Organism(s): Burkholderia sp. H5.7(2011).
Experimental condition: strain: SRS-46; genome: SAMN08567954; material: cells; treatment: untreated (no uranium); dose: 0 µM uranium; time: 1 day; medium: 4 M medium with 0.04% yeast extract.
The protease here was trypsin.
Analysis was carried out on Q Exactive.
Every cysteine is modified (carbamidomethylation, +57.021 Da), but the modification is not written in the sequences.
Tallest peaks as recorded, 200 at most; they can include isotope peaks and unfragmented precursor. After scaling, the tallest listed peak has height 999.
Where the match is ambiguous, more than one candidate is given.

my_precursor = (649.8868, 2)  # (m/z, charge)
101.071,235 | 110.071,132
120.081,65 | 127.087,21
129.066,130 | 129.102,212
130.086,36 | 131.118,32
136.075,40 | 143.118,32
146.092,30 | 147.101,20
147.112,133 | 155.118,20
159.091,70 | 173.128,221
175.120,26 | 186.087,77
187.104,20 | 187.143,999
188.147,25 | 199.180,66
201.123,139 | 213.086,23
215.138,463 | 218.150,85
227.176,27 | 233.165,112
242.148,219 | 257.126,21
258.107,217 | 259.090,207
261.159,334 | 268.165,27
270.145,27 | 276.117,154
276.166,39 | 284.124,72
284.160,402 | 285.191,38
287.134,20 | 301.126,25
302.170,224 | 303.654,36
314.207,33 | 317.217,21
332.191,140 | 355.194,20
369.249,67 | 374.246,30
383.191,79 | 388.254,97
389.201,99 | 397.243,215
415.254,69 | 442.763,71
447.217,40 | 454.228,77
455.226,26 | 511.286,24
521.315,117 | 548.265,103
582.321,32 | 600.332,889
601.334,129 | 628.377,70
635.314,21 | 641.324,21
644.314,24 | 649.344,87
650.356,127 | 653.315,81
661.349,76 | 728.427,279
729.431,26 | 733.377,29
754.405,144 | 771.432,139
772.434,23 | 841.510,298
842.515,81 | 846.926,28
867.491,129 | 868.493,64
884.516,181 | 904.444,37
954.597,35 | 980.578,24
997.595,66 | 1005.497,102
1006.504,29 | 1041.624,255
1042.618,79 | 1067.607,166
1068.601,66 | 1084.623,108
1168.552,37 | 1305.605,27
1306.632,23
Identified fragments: y1 = 147.11, y2 = 218.15, y3 = 317.22, y4 = 388.25, y6 = 600.33, y7 = 771.43, y8 = 884.52, y8++ = 442.76, y9 = 997.60, y10 = 1084.62, b2 = 215.14, b3 = 302.17, b4 = 415.25, y1-H2O = 129.10, y1-NH3 = 130.09, y2-NH3 = 201.12, y6-H2O = 582.32, y7-NH3 = 754.41, y8-NH3 = 867.49, y9-NH3 = 980.58, y10-NH3 = 1067.61, b3-H2O = 284.16, b4-H2O = 397.24, a2 = 187.14, internal-II-CO = 199.18, internal-PD = 213.09, internal-II = 227.18, internal-AVA = 242.15, internal-PDA = 284.12, internal-IK[+43.0058] = 285.19, internal-LSI = 314.21, internal-PDAV = 383.19, internal-PDAVA = 454.23, internal-K[+43.0058]PDA = 455.23, a2 13C = 188.15, y6 13C = 601.33, y7 13C = 772.43, y8-NH3 13C = 868.49, y10-NH3 13C = 1068.60
Likeliest peptide: TLSIIK[+43.0058]PDAVAK
Conf.: probable, 90%
Runners-up: none close
Calculated monoisotopic mass: 1297.7606 Da | Backbone bonds with an ion: 9 of 11 | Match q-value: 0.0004 | Residues the ladder does not order: T1-L2, P7-D8